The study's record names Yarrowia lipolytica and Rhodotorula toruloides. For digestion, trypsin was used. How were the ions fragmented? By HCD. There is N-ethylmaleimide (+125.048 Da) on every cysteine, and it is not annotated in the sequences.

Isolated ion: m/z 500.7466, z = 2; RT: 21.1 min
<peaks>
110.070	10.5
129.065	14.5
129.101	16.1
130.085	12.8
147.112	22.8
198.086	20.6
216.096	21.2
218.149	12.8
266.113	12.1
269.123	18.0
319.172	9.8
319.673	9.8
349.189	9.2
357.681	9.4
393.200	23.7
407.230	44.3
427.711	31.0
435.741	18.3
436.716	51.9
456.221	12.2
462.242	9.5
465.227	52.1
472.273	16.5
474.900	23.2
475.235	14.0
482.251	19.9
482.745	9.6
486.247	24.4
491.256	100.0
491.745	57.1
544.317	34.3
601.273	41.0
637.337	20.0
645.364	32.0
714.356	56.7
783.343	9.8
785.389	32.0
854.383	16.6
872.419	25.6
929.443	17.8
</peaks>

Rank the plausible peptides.
* AGSALN(+0.98)HMAK	near certain

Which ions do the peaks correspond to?
147.112 = y1; 218.149 = y2; 349.189 = y3; 486.247 = y4; 601.273 = y5; 714.356 = y6; 357.681 = y6 2+; 785.389 = y7; 393.200 = y7 2+; 872.419 = y8; 436.716 = y8 2+; 929.443 = y9; 465.227 = y9 2+; 129.065 = b2; 216.096 = b3; 783.343 = b8; 854.383 = b9; 129.101 = y1-H2O; 130.085 = y1-NH3; 427.711 = y8-H2O 2+; 456.221 = y9-H2O 2+; 198.086 = b3-H2O; 269.123 = b4-H2O; 491.745 = p-H2O 2+; 110.070 = immonium H

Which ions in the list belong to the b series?
b2, b3, b8 and b9.

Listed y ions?
y1, y2, y3, y4, y5, y6, y7, y8 and y9.

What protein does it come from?
Aconitate hydratase, mitochondrial (RHTO0S_03e11430g, A0A061AM03, Rhodotorula toruloides), residues 771 to 780 (other genes whose proteins hold it: 3).

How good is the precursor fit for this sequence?
The theoretical value, m/z 500.7477, yields a relative error of -2.1 ppm.